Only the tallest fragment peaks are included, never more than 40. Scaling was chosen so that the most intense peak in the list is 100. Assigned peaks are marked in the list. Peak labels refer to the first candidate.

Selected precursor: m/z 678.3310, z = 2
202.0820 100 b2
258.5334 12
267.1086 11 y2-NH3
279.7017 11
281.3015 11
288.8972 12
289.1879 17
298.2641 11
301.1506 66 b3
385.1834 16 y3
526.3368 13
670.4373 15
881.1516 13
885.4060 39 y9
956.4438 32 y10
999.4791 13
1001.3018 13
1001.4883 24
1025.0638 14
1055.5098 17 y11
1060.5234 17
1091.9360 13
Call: SNVVAGESGGITQH
Estimated probability: 0.90
Precursor error: -0.2 ppm; Explained intensity: 57%; Cleavages seen: 5 of 13; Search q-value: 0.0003; Protein: Translation initiation factor IF-2 (infB, Q8KFT1); Protein positions: 436-449; Neutral mass: 1354.647 Da; Stretches of unproven order: S1-N2, G6-I11, T12-H14

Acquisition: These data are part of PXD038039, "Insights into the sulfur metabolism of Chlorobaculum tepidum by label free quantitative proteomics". The sample is from Chlorobaculum tepidum TLS. Sample conditions: material: whole cell lysate; time: 20 hours post incubation. Enzymatic digestion was performed using trypsin. The spectra were recorded with HCD fragmentation.